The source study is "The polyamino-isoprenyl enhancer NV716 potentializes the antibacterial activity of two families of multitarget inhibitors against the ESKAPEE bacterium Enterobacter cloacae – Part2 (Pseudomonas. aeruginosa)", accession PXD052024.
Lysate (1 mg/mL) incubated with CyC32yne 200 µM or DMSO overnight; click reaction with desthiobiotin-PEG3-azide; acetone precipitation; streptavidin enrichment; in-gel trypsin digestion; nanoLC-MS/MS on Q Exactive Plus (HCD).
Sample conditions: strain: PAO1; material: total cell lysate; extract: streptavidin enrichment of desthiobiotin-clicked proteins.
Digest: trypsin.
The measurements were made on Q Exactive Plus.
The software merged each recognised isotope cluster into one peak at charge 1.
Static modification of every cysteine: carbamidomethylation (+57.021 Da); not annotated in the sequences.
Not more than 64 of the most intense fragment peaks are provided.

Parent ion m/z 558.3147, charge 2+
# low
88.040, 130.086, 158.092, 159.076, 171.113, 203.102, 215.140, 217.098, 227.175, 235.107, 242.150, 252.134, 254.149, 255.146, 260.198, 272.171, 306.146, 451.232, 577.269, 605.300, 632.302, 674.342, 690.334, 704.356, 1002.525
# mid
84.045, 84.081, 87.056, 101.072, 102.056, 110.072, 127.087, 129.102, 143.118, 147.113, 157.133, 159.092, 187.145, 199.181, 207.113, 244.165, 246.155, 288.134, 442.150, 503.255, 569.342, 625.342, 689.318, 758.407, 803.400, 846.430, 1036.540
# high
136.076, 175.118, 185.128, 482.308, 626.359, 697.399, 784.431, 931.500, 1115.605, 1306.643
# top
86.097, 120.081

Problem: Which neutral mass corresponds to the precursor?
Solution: Computed: 1114.615 Da. Method: (m/z − 1.00728) × 2.

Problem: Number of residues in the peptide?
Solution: The peptide is 11 residues long.

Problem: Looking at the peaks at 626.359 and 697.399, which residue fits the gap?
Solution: Difference 71.040, in line with alanine (A) (residue mass 71.037).

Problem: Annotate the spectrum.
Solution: 86.097 is imm. L/I; 120.081 is imm. F; 157.133 is a2; 158.092 is y1-NH3; 159.076 is int SA; 175.118 is y1; 185.128 is b2; 207.113 is int FS-CO; 217.098 is int FS-H2O; 235.107 is int FS; 255.146 is y2-NH3; 272.171 is y2; 288.134 is int AFS-H2O; 306.146 is int AFS; 482.308 is y4; 569.342 is y5; 626.359 is y6; 697.399 is y7; 784.431 is y8; 931.500 is y9

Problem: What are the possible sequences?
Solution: LAFSAGSPLPR - 99%

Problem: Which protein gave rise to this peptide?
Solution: Anthranilate--CoA ligase (pqsA, Q9I4X3), residues 274 to 284.

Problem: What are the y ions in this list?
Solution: y1, y2, y4, y5, y6, y7, y8 and y9.